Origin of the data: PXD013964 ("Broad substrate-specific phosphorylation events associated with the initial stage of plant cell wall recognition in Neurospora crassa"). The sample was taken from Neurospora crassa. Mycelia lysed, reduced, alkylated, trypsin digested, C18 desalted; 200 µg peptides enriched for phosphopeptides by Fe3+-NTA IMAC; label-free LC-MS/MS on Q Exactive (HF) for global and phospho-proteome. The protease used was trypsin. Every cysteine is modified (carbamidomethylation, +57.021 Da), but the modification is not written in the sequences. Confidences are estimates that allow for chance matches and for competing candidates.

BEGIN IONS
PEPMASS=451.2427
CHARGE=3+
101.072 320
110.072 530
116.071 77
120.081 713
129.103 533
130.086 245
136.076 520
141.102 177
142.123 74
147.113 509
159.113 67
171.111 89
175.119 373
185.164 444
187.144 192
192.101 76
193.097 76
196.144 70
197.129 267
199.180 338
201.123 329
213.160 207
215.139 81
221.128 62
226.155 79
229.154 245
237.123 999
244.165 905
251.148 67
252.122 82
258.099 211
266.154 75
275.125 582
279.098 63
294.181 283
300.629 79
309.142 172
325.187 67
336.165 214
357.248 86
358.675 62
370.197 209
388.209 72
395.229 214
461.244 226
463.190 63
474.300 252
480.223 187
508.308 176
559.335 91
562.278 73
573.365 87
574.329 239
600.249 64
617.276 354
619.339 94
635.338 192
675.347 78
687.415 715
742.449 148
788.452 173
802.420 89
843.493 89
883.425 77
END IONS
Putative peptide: HHIDNVQITFK (secure)
Modifications: none
Calculated mass: 1350.7044 Da
Mass error: +1.4 ppm
Matched intensity: 38%
Cleavages seen: 9 of 10
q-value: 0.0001
Assignments:
  101.072 imm. Q
  110.072 imm. H
  120.081 imm. F
  129.103 y1-H2O
  130.086 y1-NH3
  147.113 y1
  252.122 b4^2
  275.125 b2
  294.181 y2
  300.629 b5-NH3^2
  309.142 b5^2
  358.675 b6^2
  370.197 b3-H2O
  388.209 b3
  395.229 y3
  480.223 internal HIDN
  508.308 y4
  600.249 b5-NH3
  617.276 b5
  619.339 y5-NH3